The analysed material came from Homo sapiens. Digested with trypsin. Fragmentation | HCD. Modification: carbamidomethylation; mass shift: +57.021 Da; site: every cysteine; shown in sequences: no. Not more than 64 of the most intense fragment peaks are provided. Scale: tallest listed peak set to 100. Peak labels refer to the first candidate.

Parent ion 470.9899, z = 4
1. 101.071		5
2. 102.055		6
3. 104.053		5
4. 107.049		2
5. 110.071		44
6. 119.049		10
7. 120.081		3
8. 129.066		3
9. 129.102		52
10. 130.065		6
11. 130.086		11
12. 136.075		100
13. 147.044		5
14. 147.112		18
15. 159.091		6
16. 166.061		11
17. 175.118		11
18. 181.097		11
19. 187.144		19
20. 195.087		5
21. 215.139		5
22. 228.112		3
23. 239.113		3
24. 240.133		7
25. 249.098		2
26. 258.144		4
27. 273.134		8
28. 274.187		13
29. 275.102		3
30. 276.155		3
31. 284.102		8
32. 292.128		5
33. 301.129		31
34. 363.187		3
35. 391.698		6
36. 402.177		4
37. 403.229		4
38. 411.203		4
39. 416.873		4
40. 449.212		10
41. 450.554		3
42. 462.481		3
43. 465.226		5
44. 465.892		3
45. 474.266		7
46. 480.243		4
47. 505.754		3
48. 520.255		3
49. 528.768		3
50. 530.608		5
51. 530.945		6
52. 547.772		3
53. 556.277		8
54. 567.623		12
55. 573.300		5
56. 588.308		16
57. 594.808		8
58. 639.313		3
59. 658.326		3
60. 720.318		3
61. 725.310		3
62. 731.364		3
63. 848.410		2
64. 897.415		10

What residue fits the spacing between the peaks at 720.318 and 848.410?
Measured gap 128.092 versus residue mass 128.095: a match to lysine (K).

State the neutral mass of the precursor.
1879.930 Da, i.e. (m/z − 1.00728) × 4.

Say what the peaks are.
imm Q (101.071) | imm E (102.055) | y(1)-H2O (129.102) | y(1)-NH3 (130.086) | imm Y (136.075) | y(1) (147.112) | imm W (159.091) | y(2)-H2O (258.144) | b(2)-NH3 (275.102) | y(2) (276.155) | b(2) (292.128) | y(12)+++ (530.608) | y(12)+++ iso1 (530.945) | y(13)+++ (573.300) | y(10)-NH3++ (658.326) | y(5) (720.318) | y(11)++ (731.364) | y(6) (848.410)

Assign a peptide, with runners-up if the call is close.
1) YQKEQDKLKEEWEK: 0.99

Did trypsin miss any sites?
Cleavage did not occur after K3, K7 and K9; the total is 3.

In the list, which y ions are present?
y1, y2, y5, y6, y11, y12 and y13.